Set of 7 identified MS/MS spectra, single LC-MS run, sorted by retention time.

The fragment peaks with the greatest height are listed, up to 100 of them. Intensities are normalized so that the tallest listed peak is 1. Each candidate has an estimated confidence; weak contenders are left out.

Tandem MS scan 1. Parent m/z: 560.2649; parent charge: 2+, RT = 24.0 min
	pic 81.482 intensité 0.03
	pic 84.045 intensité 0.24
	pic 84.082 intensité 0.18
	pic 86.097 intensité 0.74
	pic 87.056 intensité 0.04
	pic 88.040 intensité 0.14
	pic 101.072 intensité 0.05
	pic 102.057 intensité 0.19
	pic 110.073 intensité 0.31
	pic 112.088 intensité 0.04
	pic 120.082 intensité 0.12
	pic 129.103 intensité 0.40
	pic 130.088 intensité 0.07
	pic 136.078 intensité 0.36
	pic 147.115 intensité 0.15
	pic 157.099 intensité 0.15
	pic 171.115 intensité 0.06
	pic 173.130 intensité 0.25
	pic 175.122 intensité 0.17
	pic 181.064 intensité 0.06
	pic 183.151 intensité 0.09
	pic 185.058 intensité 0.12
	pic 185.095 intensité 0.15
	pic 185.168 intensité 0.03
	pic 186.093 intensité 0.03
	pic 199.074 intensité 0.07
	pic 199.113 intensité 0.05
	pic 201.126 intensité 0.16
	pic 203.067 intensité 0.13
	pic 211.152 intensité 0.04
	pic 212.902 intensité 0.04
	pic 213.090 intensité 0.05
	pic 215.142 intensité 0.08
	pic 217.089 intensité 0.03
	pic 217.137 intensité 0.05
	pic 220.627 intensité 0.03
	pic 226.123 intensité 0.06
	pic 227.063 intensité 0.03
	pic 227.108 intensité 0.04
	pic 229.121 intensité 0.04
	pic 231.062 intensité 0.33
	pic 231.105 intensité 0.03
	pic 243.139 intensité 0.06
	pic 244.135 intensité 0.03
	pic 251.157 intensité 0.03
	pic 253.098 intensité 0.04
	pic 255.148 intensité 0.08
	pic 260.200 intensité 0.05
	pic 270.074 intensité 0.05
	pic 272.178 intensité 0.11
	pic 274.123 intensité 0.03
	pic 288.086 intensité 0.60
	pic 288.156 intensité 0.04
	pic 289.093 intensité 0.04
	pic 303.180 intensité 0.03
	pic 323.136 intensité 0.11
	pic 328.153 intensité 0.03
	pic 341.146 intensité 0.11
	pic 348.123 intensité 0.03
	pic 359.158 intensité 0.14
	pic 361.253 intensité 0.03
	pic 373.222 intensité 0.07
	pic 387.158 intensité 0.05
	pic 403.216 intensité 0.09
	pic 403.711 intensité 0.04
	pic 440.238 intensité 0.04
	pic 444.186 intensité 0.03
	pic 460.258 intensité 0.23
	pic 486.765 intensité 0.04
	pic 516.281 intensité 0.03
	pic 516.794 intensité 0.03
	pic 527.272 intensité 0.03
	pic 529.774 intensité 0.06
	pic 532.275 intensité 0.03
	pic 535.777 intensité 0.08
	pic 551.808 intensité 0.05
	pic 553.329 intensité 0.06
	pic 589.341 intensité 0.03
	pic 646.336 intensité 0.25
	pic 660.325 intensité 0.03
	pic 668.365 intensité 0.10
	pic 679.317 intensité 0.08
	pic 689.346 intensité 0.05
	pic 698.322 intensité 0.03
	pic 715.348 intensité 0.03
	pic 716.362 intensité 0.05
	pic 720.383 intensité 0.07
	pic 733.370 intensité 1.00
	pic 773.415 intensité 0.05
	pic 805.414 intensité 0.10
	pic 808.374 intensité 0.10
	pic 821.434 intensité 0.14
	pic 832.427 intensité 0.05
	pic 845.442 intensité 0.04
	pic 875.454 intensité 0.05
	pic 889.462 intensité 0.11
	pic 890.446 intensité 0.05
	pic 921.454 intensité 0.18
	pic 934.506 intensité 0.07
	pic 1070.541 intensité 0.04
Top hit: DDGVSWSTPR, 99%
Modified residues: none; Formula: C47H70N14O18; Observed mass: 1118.515 Da
Assignments:
733.370,y6
288.086,b3
231.062,b2
646.336,y5
460.258,y4
175.122,y1
359.158,a4
88.040,a1
203.067,a2
889.462,y8
272.178,y2
255.148,y2-NH3
373.222,y3
832.427,y7
270.074,b3-H2O
387.158,b4
112.088,R-NH3 immonium
715.348,y6-H2O

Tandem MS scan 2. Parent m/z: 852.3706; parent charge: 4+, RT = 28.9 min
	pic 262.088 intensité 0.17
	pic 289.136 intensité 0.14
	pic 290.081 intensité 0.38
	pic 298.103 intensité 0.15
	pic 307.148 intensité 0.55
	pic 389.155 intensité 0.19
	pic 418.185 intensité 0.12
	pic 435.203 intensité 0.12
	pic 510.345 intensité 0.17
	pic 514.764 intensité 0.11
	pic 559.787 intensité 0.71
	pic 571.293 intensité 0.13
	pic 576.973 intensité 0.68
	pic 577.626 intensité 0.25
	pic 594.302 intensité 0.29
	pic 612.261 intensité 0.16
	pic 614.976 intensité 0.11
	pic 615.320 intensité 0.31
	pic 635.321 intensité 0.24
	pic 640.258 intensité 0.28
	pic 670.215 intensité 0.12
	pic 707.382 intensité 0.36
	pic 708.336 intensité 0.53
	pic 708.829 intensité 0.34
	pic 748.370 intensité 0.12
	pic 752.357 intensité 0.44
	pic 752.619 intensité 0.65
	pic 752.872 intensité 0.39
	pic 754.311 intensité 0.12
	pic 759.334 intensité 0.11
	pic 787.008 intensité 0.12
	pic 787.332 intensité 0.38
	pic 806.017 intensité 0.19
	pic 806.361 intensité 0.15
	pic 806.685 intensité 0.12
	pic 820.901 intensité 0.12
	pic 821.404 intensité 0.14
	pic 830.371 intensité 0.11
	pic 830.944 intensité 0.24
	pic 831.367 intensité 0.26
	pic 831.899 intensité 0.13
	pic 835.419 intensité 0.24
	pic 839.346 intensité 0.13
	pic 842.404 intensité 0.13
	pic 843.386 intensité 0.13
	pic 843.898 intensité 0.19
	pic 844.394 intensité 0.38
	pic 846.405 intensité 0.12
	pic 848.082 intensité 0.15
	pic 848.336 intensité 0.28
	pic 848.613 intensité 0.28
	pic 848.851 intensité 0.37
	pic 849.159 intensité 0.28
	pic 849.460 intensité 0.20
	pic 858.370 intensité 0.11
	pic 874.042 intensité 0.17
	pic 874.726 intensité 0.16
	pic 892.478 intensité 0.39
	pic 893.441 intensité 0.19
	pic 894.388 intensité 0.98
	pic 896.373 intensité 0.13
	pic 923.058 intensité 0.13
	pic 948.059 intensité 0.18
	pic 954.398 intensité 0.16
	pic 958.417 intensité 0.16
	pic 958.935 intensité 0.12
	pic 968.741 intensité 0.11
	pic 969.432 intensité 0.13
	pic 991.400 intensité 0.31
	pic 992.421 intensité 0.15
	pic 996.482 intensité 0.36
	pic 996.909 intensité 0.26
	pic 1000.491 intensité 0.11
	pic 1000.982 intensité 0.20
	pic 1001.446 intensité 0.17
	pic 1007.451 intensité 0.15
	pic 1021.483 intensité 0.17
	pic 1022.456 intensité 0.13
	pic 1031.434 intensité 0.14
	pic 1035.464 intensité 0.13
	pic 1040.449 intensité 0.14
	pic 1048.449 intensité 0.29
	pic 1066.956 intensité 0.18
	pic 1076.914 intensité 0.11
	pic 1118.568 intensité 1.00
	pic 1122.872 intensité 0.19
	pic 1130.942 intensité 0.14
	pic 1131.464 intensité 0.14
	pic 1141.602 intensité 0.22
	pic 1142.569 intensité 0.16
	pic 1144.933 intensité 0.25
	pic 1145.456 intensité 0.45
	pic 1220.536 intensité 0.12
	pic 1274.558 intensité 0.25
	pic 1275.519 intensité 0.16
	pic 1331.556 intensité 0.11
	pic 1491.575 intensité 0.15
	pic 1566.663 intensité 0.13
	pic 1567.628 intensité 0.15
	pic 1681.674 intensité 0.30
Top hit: C[+57.0215]EVNHFGFGPEGC[+57.0215]KPC[+57.0215]DC[+57.0215]HPEGSLSLQC[+57.0215]K, 99%
Modified residues: carbamidomethylation on C1, carbamidomethylation on C13, carbamidomethylation on C16, carbamidomethylation on C18 and carbamidomethylation on C28; Formula: C141H212N42O47S5; Observed mass: 3405.453 Da
Assignments:
1118.568,y10
894.388,y15(2+)
559.787,y10(2+)
307.148,y2
708.336,y12(2+)
290.081,b2
787.332,b6
991.400,b8
1048.449,b9
640.258,b5
1144.933,b19(2+)
635.321,y5
835.419,y7
806.017,y21(3+)
389.155,b3
1066.956,y18(2+)
262.088,a2
874.042,y23(3+)
1021.483,y9
612.261,a5
958.417,y16(2+)
1491.575,b13
289.136,y2-H2O
1131.464,y19(2+)
923.058,y24(3+)
435.203,y3
787.008,y20(3+)
968.741,y25(3+)
1331.556,b12

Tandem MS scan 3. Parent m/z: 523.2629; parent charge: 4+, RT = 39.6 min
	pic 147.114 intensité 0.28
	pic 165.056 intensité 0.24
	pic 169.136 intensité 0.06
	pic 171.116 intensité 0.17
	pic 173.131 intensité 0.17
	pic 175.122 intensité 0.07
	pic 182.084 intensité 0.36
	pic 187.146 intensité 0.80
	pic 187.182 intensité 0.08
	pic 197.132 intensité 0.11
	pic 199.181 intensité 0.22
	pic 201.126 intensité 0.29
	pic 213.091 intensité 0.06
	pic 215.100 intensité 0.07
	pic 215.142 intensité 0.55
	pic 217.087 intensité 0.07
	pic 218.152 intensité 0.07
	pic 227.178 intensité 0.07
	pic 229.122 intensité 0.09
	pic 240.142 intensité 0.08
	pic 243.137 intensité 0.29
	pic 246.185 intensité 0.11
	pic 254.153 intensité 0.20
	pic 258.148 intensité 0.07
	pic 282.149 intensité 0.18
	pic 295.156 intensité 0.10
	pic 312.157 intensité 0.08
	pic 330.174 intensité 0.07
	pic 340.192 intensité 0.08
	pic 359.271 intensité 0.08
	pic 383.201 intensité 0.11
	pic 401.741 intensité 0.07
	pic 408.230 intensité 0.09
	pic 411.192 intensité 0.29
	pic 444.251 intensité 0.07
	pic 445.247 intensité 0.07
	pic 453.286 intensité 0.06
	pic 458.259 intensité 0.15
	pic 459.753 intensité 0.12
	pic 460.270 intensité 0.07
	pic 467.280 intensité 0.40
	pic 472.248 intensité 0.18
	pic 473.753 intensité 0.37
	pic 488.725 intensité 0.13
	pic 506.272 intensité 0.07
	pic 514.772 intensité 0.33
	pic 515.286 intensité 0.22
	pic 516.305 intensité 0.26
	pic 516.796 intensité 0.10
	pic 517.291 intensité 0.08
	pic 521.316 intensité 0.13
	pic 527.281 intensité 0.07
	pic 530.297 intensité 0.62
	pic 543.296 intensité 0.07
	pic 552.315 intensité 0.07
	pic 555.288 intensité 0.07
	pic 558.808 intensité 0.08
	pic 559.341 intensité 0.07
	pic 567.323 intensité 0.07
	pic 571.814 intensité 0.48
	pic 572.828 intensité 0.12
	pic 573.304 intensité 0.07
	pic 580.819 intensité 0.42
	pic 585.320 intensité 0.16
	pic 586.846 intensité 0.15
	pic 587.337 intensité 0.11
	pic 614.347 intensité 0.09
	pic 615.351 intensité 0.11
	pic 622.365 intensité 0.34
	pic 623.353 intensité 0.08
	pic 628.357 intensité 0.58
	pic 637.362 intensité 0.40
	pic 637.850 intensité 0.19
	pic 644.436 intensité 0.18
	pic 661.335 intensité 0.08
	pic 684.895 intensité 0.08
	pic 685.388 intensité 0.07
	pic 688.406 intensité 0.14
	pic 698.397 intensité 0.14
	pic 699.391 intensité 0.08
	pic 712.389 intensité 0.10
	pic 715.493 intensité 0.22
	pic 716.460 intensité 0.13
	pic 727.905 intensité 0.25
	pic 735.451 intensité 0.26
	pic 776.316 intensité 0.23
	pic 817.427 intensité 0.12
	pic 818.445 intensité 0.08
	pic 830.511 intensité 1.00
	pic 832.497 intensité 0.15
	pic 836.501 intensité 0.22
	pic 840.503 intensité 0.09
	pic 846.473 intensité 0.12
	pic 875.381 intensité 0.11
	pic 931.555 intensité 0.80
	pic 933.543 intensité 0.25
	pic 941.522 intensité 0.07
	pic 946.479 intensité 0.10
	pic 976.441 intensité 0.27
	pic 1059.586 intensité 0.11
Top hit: IIEKDVMEGVTVDDHMMK, 90%
Modified residues: none; Formula: C88H148N22O30S3; Observed mass: 2089.022 Da
Assignments:
147.114,y1
976.441,y8
776.316,y6
199.181,a2
488.725,y8(2+)
875.381,y7
227.178,b2

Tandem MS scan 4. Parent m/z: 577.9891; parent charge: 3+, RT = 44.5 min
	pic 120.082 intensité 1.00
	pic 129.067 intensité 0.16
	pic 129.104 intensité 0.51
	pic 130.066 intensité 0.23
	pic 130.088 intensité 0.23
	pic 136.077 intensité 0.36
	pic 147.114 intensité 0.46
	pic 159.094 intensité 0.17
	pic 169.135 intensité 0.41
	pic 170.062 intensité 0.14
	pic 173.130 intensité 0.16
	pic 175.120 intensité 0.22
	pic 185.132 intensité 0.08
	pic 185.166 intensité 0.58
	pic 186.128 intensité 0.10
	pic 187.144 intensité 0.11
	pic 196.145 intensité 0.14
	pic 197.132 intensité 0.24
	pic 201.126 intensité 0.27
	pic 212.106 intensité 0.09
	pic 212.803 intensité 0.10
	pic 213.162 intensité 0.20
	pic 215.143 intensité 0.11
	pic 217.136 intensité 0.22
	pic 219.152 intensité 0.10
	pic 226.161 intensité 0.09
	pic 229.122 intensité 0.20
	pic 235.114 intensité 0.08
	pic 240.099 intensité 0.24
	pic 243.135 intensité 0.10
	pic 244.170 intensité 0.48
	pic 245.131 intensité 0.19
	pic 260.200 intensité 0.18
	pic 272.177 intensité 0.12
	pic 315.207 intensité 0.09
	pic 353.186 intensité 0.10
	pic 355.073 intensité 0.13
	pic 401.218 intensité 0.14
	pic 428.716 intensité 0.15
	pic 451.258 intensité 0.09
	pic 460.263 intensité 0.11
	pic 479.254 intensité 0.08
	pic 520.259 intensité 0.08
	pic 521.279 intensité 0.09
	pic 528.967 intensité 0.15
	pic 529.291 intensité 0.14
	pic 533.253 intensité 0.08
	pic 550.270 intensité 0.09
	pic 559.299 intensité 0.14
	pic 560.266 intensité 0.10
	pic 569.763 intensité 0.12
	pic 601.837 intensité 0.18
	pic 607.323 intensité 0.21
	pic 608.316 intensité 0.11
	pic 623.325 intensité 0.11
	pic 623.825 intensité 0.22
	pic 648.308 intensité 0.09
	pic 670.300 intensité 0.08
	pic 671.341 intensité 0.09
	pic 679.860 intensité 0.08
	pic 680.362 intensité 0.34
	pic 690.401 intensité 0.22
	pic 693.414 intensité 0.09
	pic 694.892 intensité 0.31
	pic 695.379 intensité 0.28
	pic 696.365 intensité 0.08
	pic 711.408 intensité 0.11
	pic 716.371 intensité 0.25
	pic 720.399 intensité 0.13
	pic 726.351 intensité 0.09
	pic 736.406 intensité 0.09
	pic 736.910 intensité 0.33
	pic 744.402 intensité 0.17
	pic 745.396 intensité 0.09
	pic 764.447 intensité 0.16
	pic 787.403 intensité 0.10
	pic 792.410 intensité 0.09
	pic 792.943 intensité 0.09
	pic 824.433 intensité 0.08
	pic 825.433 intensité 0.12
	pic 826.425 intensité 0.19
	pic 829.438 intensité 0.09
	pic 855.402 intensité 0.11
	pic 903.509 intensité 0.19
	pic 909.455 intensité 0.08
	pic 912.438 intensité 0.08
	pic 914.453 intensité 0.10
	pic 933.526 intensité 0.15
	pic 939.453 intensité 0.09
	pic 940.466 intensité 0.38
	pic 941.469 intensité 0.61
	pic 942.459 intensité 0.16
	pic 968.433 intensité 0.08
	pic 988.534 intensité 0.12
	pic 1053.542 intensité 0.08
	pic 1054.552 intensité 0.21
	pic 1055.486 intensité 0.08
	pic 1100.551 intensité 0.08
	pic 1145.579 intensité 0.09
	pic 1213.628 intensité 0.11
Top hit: FPVWTISHAGHALAPK, 99%
Modified residues: none; Formula: C83H122N22O19; Observed mass: 1730.945 Da
Assignments:
120.082,F immonium
129.104,y1-H2O
244.170,y2
147.114,y1
694.892,y13(2+)
130.088,y1-NH3
217.136,a2
245.131,b2
601.837,y12(2+)
744.402,b6
159.094,W immonium
764.447,y8
528.967,y15(3+)
988.534,y10
608.316,b11-H2O(2+)
693.414,y7
315.207,y3
451.258,y9(2+)
792.943,y15(2+)

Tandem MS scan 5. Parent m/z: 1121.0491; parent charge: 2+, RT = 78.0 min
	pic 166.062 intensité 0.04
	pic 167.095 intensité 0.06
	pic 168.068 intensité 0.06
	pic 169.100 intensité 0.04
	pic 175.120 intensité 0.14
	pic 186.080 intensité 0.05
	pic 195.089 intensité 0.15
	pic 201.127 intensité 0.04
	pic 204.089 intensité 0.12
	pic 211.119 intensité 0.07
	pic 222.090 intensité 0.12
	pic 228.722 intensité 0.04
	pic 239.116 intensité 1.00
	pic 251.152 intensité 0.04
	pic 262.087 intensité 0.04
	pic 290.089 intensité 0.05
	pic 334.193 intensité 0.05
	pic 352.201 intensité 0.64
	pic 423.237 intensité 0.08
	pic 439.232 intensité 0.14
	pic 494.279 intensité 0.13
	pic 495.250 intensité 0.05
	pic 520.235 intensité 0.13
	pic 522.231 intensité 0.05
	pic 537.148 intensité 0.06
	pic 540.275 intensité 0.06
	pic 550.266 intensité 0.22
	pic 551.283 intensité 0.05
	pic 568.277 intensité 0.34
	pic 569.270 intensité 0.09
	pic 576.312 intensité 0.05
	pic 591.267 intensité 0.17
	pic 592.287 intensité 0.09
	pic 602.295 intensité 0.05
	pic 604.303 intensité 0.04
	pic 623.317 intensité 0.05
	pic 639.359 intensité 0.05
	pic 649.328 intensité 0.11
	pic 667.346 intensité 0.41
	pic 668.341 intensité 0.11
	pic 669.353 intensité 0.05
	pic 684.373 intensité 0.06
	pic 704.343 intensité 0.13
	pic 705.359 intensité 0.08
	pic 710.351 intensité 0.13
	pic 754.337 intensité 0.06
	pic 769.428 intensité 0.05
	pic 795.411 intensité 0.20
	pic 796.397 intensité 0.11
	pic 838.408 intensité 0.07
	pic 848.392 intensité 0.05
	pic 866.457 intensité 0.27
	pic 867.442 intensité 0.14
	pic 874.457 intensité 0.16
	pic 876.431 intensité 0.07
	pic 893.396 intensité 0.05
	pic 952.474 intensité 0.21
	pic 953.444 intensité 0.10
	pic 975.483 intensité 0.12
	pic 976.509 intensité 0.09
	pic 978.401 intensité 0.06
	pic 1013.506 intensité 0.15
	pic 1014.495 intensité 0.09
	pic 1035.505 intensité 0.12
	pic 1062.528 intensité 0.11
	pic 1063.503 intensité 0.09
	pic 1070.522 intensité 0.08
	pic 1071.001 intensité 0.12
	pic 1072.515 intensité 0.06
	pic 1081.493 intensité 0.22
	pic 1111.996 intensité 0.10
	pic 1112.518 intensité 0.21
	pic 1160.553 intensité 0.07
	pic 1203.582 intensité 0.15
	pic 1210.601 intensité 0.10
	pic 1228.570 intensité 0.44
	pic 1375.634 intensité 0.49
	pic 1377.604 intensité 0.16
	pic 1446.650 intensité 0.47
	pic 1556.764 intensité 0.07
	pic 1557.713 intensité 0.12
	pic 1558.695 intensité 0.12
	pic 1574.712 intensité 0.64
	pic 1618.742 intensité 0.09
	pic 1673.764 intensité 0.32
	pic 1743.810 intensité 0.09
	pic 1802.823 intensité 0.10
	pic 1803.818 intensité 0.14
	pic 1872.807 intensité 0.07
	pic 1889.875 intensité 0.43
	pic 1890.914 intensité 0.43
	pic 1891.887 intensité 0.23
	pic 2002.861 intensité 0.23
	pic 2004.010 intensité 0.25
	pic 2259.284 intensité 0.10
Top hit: THLSEVQAFFENQSEATFR, 99%
Modified residues: none; Formula: C99H145N27O33; Observed mass: 2240.084 Da
Assignments:
239.116,b2
1574.712,y13
352.201,b3
1375.634,y11
1446.650,y12
1228.570,y10
1889.875,y16
667.346,b6
568.277,b5
1673.764,y14
1081.493,y9
550.266,b5-H2O
1112.518,precursor-NH3(2+)
795.411,b7
1013.506,b9
1803.818,y15 M+1
175.120,y1
439.232,b4
710.351,y6
494.279,y4
1557.713,y13-NH3
649.328,b6-H2O
1802.823,y15
1618.742,b14
1070.522,y18(2+)
423.237,y3
211.119,a2
838.408,y7
1872.807,y16-NH3
1160.553,b10
893.396,y15-NH3(2+)
334.193,b3-H2O
623.317,y5
251.152,int. HL

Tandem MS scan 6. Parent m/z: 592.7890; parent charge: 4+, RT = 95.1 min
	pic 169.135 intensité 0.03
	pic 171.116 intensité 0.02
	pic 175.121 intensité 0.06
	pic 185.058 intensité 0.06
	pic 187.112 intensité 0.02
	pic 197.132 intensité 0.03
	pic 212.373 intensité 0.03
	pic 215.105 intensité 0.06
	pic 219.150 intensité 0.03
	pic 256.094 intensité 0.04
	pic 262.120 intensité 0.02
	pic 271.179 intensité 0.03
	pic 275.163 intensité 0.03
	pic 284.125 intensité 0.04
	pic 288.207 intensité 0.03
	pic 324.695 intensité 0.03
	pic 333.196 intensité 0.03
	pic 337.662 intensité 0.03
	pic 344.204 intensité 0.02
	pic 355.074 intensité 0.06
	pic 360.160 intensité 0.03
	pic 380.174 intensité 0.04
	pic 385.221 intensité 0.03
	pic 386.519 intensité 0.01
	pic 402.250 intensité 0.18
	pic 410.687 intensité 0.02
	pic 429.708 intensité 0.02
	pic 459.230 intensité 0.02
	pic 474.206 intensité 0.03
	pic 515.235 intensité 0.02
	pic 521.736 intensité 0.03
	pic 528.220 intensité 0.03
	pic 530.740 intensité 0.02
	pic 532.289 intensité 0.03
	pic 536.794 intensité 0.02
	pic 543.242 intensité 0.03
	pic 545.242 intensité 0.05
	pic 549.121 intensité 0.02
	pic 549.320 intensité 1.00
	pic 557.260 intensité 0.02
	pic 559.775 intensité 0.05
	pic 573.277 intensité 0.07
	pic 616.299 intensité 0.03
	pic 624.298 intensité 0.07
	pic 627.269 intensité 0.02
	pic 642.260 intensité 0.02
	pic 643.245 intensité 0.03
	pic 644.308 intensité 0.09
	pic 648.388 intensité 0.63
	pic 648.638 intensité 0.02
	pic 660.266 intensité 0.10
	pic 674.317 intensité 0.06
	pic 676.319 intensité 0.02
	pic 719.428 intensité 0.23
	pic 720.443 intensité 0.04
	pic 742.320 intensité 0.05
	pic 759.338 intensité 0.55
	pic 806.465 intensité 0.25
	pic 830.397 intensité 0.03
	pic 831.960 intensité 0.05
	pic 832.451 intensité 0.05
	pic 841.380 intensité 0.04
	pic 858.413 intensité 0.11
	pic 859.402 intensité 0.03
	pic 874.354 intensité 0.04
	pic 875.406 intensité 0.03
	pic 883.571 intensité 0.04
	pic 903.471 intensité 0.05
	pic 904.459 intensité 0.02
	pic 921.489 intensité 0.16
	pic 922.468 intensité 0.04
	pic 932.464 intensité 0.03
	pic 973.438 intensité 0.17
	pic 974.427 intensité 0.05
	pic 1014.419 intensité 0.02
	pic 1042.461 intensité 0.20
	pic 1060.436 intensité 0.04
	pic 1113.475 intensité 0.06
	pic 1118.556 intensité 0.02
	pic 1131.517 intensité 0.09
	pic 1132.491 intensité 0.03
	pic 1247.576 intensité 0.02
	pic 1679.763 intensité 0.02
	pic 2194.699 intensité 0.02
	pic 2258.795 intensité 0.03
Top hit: TTHLHNDLWEVFSNPEDWK, 90%
Modified residues: none; Formula: C108H150N28O33; Observed mass: 2367.127 Da
Assignments:
624.298,b10(2+)
674.317,y5
559.775,b9(2+)
932.464,b8
333.196,y2
875.406,y7
337.662,y5(2+)
1118.556,b9
1247.576,b10

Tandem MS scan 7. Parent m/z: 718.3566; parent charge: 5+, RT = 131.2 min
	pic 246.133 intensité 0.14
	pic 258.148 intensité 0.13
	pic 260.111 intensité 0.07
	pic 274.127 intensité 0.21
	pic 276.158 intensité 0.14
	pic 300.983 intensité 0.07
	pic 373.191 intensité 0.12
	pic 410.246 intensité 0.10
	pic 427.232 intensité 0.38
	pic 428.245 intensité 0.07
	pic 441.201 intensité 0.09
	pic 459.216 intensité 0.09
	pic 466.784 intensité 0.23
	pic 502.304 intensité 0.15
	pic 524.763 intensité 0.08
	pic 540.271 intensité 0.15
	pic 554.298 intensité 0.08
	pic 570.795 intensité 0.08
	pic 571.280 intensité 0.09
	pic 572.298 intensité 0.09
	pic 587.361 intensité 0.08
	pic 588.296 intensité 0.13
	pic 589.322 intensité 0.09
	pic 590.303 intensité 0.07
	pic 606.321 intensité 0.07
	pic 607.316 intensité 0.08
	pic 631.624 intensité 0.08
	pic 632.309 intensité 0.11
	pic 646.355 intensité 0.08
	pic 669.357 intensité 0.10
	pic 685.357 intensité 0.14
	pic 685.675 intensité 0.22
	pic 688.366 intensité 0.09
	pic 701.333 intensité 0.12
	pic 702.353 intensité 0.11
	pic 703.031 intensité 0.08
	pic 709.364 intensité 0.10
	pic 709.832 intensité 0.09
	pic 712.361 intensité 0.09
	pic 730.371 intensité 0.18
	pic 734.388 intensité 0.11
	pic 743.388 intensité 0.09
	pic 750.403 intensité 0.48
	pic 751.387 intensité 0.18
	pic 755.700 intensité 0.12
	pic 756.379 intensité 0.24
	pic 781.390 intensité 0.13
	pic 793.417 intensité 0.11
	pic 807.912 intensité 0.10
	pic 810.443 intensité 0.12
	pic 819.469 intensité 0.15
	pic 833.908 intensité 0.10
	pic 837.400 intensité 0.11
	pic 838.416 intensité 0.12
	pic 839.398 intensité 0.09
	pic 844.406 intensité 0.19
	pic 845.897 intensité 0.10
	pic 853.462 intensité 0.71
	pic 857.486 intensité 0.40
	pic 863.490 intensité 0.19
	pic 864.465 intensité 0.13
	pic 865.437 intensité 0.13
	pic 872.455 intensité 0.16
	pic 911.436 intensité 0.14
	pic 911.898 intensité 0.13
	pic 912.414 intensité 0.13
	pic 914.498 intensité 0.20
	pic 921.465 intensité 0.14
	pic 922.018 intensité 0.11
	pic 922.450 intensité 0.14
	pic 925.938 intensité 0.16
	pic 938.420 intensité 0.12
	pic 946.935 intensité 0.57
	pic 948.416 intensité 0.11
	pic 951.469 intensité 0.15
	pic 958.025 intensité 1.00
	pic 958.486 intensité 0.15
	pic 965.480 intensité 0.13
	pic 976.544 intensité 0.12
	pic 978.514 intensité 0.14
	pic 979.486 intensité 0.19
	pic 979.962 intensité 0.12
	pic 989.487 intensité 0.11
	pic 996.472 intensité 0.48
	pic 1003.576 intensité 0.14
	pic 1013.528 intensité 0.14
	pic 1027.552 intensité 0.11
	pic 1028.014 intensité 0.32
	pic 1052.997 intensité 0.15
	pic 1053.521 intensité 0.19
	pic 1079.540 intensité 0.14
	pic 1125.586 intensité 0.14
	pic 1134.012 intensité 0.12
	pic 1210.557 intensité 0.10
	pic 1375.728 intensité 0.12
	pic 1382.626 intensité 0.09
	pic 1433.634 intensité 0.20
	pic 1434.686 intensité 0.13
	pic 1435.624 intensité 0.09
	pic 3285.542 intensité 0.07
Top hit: DVMQNHLLQMLC[+57.0215]LVAMEKPASTNSDDVRDEK, 90%
Modified residues: carbamidomethylation on C12; Formula: C148H247N43O52S4; Observed mass: 3586.747 Da
Assignments:
946.935,y17(2+)
996.472,y18(2+)
1433.634,y13
751.387,b19(3+)
1052.997,y19(2+)
951.469,b8
540.271,b9(2+)
911.436,y16(2+)
1079.540,b9
276.158,y2
258.148,y2-H2O
781.390,y14(2+)
755.700,y20(3+)
373.191,int. LQM
938.420,y17-NH3(2+)
837.400,y15-NH3(2+)
702.353,y19(3+)
1210.557,b10
845.897,y15(2+)
646.355,y5
631.624,y17(3+)

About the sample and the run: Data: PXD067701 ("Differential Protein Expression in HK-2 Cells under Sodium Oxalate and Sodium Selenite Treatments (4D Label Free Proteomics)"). Species sampled: Homo sapiens. Conditions of this sample: strain: HK-2; material: cells; treatment: sodium oxalate. The protease used was trypsin. Acquisition details: instrument Q Exactive, fragmentation HCD.